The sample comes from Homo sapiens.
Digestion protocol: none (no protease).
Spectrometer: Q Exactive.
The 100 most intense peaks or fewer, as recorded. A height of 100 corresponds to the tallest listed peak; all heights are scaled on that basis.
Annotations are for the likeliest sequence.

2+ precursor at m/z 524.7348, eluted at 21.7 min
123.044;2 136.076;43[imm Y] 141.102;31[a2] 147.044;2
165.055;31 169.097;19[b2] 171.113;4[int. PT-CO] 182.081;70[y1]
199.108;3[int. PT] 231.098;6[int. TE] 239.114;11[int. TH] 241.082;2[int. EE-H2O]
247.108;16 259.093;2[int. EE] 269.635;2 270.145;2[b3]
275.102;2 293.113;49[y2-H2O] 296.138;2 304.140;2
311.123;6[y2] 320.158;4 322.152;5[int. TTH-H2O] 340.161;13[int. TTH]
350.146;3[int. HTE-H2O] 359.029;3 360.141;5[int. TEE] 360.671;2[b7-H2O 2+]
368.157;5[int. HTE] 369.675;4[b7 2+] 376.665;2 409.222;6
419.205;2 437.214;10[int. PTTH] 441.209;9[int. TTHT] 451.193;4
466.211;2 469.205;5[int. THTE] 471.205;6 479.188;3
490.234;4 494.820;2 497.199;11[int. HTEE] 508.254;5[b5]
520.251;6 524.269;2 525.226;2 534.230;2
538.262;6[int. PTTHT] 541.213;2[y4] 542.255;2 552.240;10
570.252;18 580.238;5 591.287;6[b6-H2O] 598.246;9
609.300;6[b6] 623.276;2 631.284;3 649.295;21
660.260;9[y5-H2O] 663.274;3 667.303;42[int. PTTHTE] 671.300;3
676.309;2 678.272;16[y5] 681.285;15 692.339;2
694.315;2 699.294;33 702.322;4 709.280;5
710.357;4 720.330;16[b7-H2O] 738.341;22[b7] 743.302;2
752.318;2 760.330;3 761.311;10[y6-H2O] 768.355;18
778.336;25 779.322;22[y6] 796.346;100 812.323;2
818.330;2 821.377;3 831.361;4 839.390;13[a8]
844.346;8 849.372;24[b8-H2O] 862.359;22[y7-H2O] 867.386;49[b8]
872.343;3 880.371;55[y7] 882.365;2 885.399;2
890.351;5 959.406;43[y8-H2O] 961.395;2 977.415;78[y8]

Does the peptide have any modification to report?
Negative.

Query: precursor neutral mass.
Neutral mass: 1047.455 Da; formula: (m/z − 1.00728) × 2.

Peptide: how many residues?
A total of 9 residues.

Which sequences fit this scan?
  APTTHTEEY (99%)

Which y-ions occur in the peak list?
y1, y2, y4, y5, y6, y7 and y8.

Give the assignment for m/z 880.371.
The peak at m/z 880.371 belongs to y7, i.e. the last 7 residues (TTHTEEY), charge 1+.